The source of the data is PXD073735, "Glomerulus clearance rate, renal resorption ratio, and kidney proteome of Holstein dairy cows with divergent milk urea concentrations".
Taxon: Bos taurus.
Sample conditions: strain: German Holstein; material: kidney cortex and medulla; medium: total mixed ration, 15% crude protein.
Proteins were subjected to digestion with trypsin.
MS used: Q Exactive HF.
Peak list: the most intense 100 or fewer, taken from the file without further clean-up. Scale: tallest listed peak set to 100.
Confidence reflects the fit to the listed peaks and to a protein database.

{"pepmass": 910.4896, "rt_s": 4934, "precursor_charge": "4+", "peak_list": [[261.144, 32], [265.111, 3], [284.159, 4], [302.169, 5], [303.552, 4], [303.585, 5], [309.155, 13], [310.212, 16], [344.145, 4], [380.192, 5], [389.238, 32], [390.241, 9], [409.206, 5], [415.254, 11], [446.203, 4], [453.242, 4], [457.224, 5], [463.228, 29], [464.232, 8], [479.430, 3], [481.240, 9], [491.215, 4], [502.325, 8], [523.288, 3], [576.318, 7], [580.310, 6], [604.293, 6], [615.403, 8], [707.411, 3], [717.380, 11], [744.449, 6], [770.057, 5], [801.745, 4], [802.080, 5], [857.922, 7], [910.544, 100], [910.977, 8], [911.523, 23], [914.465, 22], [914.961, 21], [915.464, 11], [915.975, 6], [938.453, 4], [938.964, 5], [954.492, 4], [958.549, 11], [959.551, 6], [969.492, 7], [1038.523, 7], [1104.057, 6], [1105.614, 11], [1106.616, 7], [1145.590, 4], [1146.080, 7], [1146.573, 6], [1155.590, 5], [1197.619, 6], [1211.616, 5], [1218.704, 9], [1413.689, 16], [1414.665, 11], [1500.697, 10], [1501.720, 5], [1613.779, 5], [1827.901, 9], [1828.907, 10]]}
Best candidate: LTISPDYAYGATGHPGIIPPNATLIFDVELLKLE (strong, 90%)
Modified residues: none | Monoisotopic mass: 3637.9284 Da | Explained intensity: 47% | Backbone bonds with an ion: 12 of 33 | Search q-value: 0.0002 | Measured neutral mass: 3637.929 Da | Residues whose order the peaks leave open: L1-S4, P5-I17, P19-A22, T23-L24, D27-V28, L33-E34
Interpreted peaks: y2 (261.14), y3 (389.24), b18²⁺ (914.47), b18²⁺ isotope (914.96), b3-H2O (310.21), internal-PPN (309.16), b4 (415.25), y9 (1105.61), b18²⁺ 2nd isotope (915.46), y8 (958.55), b18 isotope (1828.91), b18 (1827.90), y3 isotope (390.24), internal-PPNAT (481.24), y10 (1218.70), y4 (502.33), y5 (615.40), b23-NH3²⁺ (1146.08), y9 isotope (1106.62), b17²⁺ (857.92), b23-NH3²⁺ isotope (1146.57), b22²⁺ (1104.06), y8 isotope (959.55), y6 (744.45), internal-PPNA (380.19), internal-TIS (302.17), internal-DVE (344.15), internal-FDVE (491.22), internal-TIS-H2O (284.16), b23-H2O²⁺ (1145.59)